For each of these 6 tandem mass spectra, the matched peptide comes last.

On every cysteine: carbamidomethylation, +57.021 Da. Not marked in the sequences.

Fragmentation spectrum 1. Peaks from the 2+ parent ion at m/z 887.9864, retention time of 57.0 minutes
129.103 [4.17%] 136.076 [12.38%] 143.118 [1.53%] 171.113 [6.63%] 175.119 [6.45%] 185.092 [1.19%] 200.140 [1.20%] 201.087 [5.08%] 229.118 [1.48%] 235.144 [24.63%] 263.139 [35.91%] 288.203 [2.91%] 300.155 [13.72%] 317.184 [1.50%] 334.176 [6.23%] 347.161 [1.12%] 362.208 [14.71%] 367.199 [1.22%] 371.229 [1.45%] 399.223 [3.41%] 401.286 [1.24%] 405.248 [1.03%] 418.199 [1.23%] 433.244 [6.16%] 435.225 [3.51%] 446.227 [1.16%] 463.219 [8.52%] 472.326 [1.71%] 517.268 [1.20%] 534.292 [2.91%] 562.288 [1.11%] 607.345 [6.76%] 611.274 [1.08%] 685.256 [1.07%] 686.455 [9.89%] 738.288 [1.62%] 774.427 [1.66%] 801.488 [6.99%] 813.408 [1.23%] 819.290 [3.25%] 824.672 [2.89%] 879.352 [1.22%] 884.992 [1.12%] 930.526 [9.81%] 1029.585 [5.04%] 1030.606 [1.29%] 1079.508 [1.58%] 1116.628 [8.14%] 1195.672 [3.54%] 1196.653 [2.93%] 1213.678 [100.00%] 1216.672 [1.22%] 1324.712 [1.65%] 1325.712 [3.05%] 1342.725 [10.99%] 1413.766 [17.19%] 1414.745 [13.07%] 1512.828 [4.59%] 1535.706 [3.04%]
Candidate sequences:
#1 VYVAEPSVEDTIAILR: 0.99
Theoretical neutral mass: 1773.9513 Da; Precursor error: +3.9 ppm; Bond coverage: 13 of 15
Peak annotations: 175.12: y1 | 288.20: y2 | 401.29: y3 | 472.33: y4 | 686.46: y6 | 801.49: y7 | 930.53: y8 | 1029.59: y9 | 1116.63: y10 | 1213.68: y11 | 607.35: y11++ | 1342.73: y12 | 1413.77: y13 | 1512.83: y14 | 263.14: b2 | 362.21: b3 | 433.24: b4 | 562.29: b5 | 1195.67: y11-H2O | 1196.65: y11-NH3 | 1324.71: y12-H2O | 235.14: a2 | 405.25: a4 | 534.29: a5 | 143.12: internal VA-CO | 171.11: internal VA | 185.09: internal PS | 201.09: internal AE | 229.12: internal VE | 300.16: internal VAE | 334.18: internal YVA | 463.22: internal YVAE | 136.08: immonium Y

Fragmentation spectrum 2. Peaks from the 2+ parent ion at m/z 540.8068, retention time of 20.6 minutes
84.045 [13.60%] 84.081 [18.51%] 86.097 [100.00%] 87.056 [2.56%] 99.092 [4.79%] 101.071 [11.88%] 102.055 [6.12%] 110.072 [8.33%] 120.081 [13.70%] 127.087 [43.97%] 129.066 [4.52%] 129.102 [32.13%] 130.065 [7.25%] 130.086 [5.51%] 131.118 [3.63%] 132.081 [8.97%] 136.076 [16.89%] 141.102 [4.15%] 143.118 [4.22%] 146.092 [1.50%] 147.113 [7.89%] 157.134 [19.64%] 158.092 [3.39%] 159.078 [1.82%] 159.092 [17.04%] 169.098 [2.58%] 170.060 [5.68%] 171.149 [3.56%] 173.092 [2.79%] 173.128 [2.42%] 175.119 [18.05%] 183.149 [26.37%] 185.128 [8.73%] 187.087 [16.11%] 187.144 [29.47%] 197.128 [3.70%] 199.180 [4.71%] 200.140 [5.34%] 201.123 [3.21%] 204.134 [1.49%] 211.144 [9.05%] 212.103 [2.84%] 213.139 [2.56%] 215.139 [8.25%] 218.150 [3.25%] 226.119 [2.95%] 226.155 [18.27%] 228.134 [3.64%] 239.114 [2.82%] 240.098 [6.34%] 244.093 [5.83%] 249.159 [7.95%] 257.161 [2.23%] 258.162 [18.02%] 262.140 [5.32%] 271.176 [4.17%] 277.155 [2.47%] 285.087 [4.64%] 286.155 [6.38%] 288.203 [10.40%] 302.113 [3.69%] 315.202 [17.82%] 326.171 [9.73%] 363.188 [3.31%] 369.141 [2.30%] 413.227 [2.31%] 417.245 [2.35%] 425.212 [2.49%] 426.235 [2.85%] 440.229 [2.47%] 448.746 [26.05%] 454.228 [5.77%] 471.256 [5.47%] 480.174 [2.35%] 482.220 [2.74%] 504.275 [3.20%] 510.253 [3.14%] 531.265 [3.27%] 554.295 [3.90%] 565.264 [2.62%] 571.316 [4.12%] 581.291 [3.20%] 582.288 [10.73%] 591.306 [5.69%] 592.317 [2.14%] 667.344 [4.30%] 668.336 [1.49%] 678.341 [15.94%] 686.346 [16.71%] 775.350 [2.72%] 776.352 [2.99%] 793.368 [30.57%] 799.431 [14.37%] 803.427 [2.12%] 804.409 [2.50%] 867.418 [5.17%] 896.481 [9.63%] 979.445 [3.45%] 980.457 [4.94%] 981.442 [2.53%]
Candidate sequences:
#1 IAPLDQQPKA: 0.99
Theoretical neutral mass: 1079.5975 Da; Precursor error: +1.4 ppm; Bond coverage: 6 of 9
Peak annotations: 218.15: y2 | 315.20: y3 | 571.32: y5 | 686.35: y6 | 799.43: y7 | 896.48: y8 | 448.75: y8++ | 185.13: b2 | 200.14: y2-H2O | 201.12: y2-NH3 | 426.24: y4-NH3 | 554.30: y5-NH3 | 668.34: y6-H2O | 440.23: y8-NH3++ | 157.13: a2 | 326.17: internal PLD | 454.23: internal PLDQ | 582.29: internal PLDQQ | 84.05: immonium Q-NH3 | 84.08: immonium K-NH3 | 86.10: immonium L/I | 101.07: immonium Q

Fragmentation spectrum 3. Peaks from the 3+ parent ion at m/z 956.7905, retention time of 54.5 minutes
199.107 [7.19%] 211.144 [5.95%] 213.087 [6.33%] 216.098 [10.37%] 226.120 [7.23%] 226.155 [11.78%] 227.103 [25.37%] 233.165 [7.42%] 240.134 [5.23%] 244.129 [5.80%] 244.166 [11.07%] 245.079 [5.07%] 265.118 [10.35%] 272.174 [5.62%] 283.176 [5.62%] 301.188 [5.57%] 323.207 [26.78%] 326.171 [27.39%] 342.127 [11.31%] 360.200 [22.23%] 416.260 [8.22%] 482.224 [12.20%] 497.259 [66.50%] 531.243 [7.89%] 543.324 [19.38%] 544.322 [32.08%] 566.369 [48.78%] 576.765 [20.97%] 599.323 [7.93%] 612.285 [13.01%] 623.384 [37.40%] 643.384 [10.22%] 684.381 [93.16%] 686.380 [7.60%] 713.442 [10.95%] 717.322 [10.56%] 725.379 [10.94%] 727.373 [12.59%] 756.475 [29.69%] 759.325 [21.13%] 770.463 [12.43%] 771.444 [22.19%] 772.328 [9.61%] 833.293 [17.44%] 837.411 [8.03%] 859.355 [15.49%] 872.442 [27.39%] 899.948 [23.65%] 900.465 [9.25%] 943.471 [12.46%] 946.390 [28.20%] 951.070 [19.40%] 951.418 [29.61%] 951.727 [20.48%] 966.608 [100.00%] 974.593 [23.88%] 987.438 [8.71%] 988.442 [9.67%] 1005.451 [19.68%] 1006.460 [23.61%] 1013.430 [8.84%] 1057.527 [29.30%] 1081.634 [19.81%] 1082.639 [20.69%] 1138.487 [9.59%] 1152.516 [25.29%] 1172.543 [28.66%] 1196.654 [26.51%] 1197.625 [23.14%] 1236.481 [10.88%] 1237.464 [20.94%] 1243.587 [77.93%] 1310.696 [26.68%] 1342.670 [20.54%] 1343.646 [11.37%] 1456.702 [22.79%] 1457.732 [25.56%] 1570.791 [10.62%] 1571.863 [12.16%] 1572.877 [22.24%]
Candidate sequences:
#1 TADKDSATSQFFLNVADNAFLDHGQR: 0.98
Theoretical neutral mass: 2867.3474 Da; Precursor error: +0.8 ppm; Bond coverage: 14 of 25
Peak annotations: 360.20: y3 | 497.26: y4 | 612.29: y5 | 725.38: y6 | 872.44: y7 | 943.47: y8 | 1057.53: y9 | 1172.54: y10 | 1243.59: y11 | 1342.67: y12 | 1456.70: y13 | 531.24: b5 | 1005.45: b10 | 1152.52: b11 | 576.77: b11++ | 987.44: b10-H2O | 988.44: b10-H2O iso1 | 1006.46: b10 iso1

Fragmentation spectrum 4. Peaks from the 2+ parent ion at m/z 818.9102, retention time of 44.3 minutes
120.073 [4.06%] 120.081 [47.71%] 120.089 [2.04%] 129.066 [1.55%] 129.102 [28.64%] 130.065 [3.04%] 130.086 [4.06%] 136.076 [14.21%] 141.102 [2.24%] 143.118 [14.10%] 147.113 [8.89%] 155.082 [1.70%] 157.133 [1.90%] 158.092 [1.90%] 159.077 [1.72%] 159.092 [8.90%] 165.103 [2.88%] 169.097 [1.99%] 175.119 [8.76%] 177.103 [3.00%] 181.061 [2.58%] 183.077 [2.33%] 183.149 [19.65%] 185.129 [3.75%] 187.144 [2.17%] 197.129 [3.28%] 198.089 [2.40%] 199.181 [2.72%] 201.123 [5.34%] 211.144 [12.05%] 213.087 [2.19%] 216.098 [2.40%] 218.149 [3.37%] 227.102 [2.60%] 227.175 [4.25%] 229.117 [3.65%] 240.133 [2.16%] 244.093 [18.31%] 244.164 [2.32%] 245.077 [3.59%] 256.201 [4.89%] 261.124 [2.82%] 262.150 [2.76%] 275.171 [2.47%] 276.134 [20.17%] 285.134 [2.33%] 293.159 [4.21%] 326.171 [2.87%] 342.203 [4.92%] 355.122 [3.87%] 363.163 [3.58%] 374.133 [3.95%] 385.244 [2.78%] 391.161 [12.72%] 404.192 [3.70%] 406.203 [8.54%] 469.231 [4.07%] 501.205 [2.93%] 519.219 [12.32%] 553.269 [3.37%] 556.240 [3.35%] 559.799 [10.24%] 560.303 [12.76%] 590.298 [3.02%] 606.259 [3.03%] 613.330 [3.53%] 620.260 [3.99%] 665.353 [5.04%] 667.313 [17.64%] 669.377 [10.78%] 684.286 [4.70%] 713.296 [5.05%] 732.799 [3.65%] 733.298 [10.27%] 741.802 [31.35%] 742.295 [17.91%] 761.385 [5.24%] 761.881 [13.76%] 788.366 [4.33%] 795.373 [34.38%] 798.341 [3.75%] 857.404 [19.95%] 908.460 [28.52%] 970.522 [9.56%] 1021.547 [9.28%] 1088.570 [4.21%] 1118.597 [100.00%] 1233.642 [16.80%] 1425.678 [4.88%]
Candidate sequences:
#1 AGFQDPIIQNFGSSR: 0.99
Theoretical neutral mass: 1635.8005 Da; Precursor error: +3.3 ppm; Bond coverage: 12 of 14
Peak annotations: 175.12: y1 | 262.15: y2 | 406.20: y4 | 553.27: y5 | 667.31: y6 | 795.37: y7 | 908.46: y8 | 1021.55: y9 | 1118.60: y10 | 559.80: y10++ | 1233.64: y11 | 129.07: b2 | 276.13: b3 | 404.19: b4 | 519.22: b5 | 158.09: y1-NH3 | 501.21: b5-H2O | 183.15: internal PI-CO | 199.18: internal II-CO | 211.14: internal PI | 213.09: internal DP | 216.10: internal QD-CO | 227.18: internal II | 244.09: internal QD | 326.17: internal DPI | 391.16: internal FQD | 120.08: immonium F | 560.30: y10++ iso1

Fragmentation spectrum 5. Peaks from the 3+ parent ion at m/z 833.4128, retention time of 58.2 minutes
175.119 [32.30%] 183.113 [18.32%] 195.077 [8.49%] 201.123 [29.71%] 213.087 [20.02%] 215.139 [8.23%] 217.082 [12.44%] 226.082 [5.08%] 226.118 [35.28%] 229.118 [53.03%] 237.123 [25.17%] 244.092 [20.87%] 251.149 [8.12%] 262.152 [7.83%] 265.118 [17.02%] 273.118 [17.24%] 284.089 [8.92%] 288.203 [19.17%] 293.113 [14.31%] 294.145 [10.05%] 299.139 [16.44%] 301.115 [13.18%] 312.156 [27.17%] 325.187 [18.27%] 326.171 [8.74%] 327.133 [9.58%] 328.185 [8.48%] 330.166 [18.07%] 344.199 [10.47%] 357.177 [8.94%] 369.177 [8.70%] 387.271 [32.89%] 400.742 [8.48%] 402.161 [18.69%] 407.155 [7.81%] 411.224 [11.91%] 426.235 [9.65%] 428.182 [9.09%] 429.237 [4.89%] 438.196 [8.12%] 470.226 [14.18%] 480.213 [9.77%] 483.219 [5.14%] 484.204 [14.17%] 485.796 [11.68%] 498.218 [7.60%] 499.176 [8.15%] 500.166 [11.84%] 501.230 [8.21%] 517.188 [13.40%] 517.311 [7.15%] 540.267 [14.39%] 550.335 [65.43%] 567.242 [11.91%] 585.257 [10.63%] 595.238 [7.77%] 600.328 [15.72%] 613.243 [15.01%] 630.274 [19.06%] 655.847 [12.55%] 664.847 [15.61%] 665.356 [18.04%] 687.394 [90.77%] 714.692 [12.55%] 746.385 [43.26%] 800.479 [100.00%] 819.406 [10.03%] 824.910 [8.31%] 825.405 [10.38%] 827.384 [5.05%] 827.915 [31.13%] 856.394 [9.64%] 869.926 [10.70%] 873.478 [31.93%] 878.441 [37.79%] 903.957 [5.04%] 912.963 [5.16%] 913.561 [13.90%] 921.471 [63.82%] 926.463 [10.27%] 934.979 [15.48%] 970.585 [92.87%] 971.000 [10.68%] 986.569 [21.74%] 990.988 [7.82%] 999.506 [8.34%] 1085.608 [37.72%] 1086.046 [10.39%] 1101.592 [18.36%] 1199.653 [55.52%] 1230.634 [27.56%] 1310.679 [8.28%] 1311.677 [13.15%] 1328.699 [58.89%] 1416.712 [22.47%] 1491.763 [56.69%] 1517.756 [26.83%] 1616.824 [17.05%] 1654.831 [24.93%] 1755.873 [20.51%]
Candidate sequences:
#1 IDTGNELTYYENDGILHYVIR: 0.99
Theoretical neutral mass: 2497.2125 Da; Precursor error: +1.6 ppm; Bond coverage: 18 of 20
Peak annotations: 175.12: y1 | 288.20: y2 | 387.27: y3 | 550.34: y4 | 687.39: y5 | 344.20: y5++ | 800.48: y6 | 400.74: y6++ | 913.56: y7 | 970.59: y8 | 485.80: y8++ | 1085.61: y9 | 1199.65: y10 | 600.33: y10++ | 1328.70: y11 | 664.85: y11++ | 1491.76: y12 | 746.39: y12++ | 1654.83: y13 | 827.92: y13++ | 1755.87: y14 | 878.44: y14++ | 934.98: y15++ | 999.51: y16++ | 229.12: b2 | 330.17: b3 | 501.23: b5 | 630.27: b6 | 1310.68: y11-H2O | 1311.68: y11-NH3 | 655.85: y11-H2O++ | 819.41: y13-NH3++ | 869.93: y14-NH3++ | 926.46: y15-NH3++ | 990.99: y16-NH3++ | 312.16: b3-H2O | 369.18: b4-H2O | 483.22: b5-H2O | 484.20: b5-NH3 | 613.24: b6-NH3 | 827.38: b8-NH3 | 201.12: a2 | 215.14: internal LT | 217.08: internal DT | 226.08: internal NE-H2O | 237.12: internal TY-CO | 244.09: internal NE | 251.15: internal LH | 265.12: internal TY | 273.12: internal TGN | 293.11: internal YE | 299.14: internal YY-CO | 301.12: internal GNE | 327.13: internal YY | 357.18: internal NEL | 402.16: internal TGNE | 407.16: internal YEN | 428.18: internal TYY

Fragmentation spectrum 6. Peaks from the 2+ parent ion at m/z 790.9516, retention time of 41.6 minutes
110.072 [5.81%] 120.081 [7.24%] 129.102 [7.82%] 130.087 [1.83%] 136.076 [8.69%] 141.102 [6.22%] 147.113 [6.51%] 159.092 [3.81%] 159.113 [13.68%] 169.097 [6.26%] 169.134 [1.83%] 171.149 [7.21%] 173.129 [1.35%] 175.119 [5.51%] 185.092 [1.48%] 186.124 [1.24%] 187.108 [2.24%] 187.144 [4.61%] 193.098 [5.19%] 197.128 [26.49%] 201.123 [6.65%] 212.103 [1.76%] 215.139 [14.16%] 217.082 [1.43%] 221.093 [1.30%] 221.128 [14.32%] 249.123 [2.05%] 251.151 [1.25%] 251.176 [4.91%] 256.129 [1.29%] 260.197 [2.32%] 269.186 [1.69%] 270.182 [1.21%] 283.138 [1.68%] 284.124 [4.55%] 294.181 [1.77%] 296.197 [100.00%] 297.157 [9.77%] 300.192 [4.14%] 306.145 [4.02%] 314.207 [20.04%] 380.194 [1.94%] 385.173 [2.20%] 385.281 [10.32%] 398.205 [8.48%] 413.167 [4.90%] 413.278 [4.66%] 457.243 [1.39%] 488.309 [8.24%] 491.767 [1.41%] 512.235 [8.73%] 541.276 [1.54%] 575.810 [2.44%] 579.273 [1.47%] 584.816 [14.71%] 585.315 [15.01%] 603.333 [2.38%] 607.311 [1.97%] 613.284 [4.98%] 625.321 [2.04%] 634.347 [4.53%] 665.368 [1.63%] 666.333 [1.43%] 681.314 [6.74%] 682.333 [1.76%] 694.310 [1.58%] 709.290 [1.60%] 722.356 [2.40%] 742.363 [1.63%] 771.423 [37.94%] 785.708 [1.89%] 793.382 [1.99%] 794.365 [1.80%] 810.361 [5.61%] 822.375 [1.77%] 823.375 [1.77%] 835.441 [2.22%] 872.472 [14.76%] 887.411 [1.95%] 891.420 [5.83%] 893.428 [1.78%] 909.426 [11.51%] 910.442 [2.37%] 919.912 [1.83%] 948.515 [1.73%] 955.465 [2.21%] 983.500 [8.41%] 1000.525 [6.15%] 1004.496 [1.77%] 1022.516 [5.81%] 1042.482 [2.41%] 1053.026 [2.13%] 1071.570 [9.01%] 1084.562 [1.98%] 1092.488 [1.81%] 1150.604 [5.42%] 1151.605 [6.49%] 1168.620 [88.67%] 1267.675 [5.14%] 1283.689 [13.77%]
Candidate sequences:
#1 LTVVPAQTPADEVLK: 0.99
Theoretical neutral mass: 1579.8821 Da; Precursor error: +4.1 ppm; Bond coverage: 11 of 14
Peak annotations: 147.11: y1 | 260.20: y2 | 488.31: y4 | 603.33: y5 | 771.42: y7 | 872.47: y8 | 1000.53: y9 | 1071.57: y10 | 1168.62: y11 | 584.82: y11++ | 1267.68: y12 | 634.35: y12++ | 215.14: b2 | 314.21: b3 | 413.28: b4 | 129.10: y1-H2O | 130.09: y1-NH3 | 983.50: y9-NH3 | 491.77: y9-H2O++ | 1150.60: y11-H2O | 1151.61: y11-NH3 | 575.81: y11-H2O++ | 197.13: b2-H2O | 296.20: b3-H2O | 187.14: a2 | 385.28: a4 | 141.10: internal PA-CO | 169.10: internal PA | 173.13: internal TV-CO | 201.12: internal TV | 284.12: internal PAD | 297.16: internal PAQ | 300.19: internal TVV | 385.17: internal TPAD | 398.21: internal PAQT | 413.17: internal PADE | 512.24: internal PADEV | 625.32: internal PADEVL | 585.32: y11++ iso1

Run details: Proteins were digested with trypsin. For these measurements the instrument was Q Exactive HF and fragmentation was done by HCD.